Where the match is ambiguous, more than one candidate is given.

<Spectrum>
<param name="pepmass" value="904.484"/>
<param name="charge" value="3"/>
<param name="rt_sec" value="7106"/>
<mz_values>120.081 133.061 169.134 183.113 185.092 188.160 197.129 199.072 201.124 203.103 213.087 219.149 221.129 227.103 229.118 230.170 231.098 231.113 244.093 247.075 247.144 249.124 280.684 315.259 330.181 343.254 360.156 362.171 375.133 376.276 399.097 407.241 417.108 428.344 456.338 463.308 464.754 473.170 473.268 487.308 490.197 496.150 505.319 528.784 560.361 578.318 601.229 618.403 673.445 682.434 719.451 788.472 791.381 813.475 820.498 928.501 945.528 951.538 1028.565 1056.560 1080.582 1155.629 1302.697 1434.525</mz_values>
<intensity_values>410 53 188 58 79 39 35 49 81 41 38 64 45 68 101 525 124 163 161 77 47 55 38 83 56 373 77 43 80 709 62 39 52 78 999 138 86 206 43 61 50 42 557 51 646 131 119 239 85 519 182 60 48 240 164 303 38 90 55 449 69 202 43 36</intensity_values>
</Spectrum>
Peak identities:
376.276 y1+ +K(+229.16)
505.319 y2+ +E
618.403 y3+ +L
719.451 y4+ +T
820.498 y5+ +T
951.538 y6+ +M
1080.582 y7+ +E
343.254 b1+ +(+229.16)-L
456.338 b2+ +I
682.434 b4+ +PE
813.475 b5+ +M
928.501 b6+ +D
1056.560 b7+ +Q
1155.629 b8+ +V
1302.697 b9+ +F
487.308 y2-H2O+
315.259 a1+
428.344 a2+
1028.565 a7+
185.092 int(TT-H2O)
201.124 int(EV-CO)
203.103 int(TT)
213.087 int(TE-H2O)
219.149 int(VF-CO)
221.129 int(FT-CO)
227.103 int(PE)
229.118 int(EV)
231.098 int(TE)
231.113 int(FT-H2O)
244.093 int(DQ)
247.075 int(MD)
247.144 int(VF)
249.124 int(FT)
375.133 int(MDQ)
473.170 int(PEMD)
601.229 int(PEMDQ)
120.081 imm F
230.170 cleaved tag
Proposed peptide: (+229.16)-LIPEMDQVFTEVEMTTLEK(+229.16) 0.99
Mods: a TMT 6/10/11-plex tag on the N-terminus and a TMT 6/10/11-plex tag on K19; Formula: C115[13C]8H201N23[15N]2O38S2; Calculated mass: 2710.4215 Da; Matched intensity: 78%; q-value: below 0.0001; Protein's organism: Mus musculus; Residues whose order the peaks leave open: P3-E4, T10-V12

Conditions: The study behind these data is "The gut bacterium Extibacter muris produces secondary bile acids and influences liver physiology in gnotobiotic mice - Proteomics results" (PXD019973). Sample organism: Mus musculus. Sample details: material: liver. Digestion enzyme: trypsin. Instrument of acquisition: Q Exactive HF.